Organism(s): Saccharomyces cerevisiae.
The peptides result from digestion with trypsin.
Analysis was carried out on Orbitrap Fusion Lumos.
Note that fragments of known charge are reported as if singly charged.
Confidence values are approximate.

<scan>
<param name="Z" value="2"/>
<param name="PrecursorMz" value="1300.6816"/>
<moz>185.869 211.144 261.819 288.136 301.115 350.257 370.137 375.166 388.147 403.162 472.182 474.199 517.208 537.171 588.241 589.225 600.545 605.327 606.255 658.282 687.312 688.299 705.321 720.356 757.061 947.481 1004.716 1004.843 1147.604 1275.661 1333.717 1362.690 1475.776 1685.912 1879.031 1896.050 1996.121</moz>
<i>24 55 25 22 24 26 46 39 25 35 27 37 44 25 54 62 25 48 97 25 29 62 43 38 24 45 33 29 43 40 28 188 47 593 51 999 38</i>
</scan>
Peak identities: {"605.327": "y5", "720.356": "y6", "947.481": "y8", "1147.604": "y10", "1275.661": "y11", "1362.690": "y12", "1475.776": "y13", "1685.912": "y15", "1896.050": "y17", "301.115": "b3", "388.147": "b4", "606.255": "b6", "705.321": "b7", "1879.031": "y17-NH3", "370.137": "b4-H2O", "517.208": "b5-H2O", "588.241": "b6-H2O", "589.225": "b6-NH3", "687.312": "b7-H2O", "688.299": "b7-NH3", "211.144": "internal PI"}
Proposed peptide: DANSFAVPIPLISQSLNLDETTVR
Chance of being right: 99%
Modifications: none; Calculated mass: 2599.3493 Da; Mass error: -0.3 ppm; Explained intensity: 85%; Cleavages seen: 12 of 23; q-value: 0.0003; From protein: Replication factor A protein 2 (RFA2, P26754); Residues: 226-249; Order taken from the database: D1-N3, F5-A6, P8-I9, P10-L11, S15-L16, N17-L18, E20-R24